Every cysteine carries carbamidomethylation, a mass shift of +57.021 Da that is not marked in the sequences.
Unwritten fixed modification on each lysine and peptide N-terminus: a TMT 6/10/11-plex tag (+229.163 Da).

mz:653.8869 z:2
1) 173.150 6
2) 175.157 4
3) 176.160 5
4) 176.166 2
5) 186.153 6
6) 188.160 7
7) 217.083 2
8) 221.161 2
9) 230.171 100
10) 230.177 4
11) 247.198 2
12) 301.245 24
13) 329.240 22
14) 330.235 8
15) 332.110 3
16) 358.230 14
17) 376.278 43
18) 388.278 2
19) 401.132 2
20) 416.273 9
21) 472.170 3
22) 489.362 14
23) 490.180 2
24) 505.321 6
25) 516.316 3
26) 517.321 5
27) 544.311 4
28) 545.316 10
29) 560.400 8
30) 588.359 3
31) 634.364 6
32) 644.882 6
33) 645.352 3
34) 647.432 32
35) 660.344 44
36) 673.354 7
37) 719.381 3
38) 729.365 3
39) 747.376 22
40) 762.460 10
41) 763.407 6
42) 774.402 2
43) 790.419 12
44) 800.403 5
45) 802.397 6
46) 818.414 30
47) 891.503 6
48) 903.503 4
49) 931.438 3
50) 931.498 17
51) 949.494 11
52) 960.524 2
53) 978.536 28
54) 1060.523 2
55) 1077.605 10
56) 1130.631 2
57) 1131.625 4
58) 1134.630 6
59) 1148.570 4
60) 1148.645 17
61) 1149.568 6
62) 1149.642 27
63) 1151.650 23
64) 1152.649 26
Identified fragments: y1 +K = 376.28 | y2 +I = 489.36 | y3 +A = 560.40 | y4 +S = 647.43 | y5 +D = 762.46 | y6 +E = 891.50 | y7 +S = 978.54 | b1 +V = 329.24 | b2 +S = 416.27 | b3 +E = 545.32 | b4 +D = 660.34 | b5 +S = 747.38 | b6 +A = 818.41 | b7 +I = 931.50 | y7-H2O = 960.52 | b5-H2O = 729.37 | b6-H2O = 800.40 | a1 = 301.25 | a2 = 388.28 | a3 = 517.32 | a5 = 719.38 | a6 = 790.42 | a7 = 903.50 | parent-H2O²⁺ = 644.88 | SE internal = 217.08 | SED internal = 332.11 | cleaved tag = 230.17
Interpretation: VSEDSAIK
Confidence in the match: high, 99%
Alternative assignments: n/a
Modifications: only the fixed ones
Monoisotopic mass: 1305.7546 Da
Precursor mass error: +3.6 ppm
Backbone bonds with an ion: 7 of 7
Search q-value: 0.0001
Protein: Ig domain protein (Dhaf_4481, B8FWI4)
Organism: Desulfitobacterium hafniense
Precursor neutral mass: 1305.759 Da
Order not shown by the fragments: none

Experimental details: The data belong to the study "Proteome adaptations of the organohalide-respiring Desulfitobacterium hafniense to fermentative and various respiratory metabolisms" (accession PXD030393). Source species: Desulfitobacterium hafniense DCB-2. Conditions of this sample: strain: DCB-2; material: cells; extract: OFF-Gel peptide fraction; fraction: 01. The proteins underwent trypsin digestion. Fragmentation: HCD; instrument: Orbitrap Fusion Lumos.